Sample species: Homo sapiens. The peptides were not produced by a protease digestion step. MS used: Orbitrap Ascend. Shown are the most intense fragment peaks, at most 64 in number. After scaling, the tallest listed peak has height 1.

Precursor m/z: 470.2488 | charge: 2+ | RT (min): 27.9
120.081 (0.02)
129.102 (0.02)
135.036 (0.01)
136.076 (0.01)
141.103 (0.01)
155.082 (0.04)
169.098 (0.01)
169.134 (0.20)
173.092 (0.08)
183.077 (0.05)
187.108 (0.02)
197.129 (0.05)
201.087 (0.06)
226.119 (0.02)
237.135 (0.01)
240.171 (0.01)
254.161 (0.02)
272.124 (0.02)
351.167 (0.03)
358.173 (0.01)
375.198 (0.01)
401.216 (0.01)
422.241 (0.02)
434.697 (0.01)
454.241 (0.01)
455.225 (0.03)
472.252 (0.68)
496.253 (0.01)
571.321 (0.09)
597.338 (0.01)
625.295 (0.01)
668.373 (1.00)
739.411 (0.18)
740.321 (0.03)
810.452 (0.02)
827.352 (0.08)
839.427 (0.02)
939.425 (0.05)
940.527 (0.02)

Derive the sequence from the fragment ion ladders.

The 2+ precursor at m/z 470.2488 corresponds to a neutral mass of 938.483 Da.

y series, read from the C-terminus, starting from water plus a proton (19.018):
y? 375.198: +356.180 = a gap (residues unknown)
y? 472.252: +97.054 = P
y? 571.321: +99.069 = V
y? 668.373: +97.052 = P
y? 739.411: +71.038 = A
y? 810.452: +71.041 = A
Delta (MH+ - last y): 129.04 = E

b ions read from the N-terminal end; the starting point is a proton (1.007):
b2 201.087: +200.080 = a gap, perhaps A + E, or C + P
b3 272.124: +71.037 = A

That gives EAAPVP[gap 356.180]; these steps do not settle the rest.

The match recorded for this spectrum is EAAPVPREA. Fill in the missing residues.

REA weighs 356.181, for the gap of 356.180.
The whole peptide comes to 938.482 Da, against 938.483 measured.

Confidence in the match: very strong
Matched peaks: 141.103 (int(AP-CO)) | 169.098 (int(AP)) | 169.134 (int(PV-CO)) | 173.092 (a2) | 183.077 (b2-H2O) | 197.129 (int(PV)) | 201.087 (b2) | 254.161 (int(PR)) | 272.124 (b3) | 351.167 (b4-H2O) | 358.173 (y3-NH3) | 375.198 (y3) | 454.241 (y4-H2O) | 455.225 (y4-NH3) | 472.252 (y4) | 571.321 (y5) | 668.373 (y6) | 739.411 (y7) | 810.452 (y8)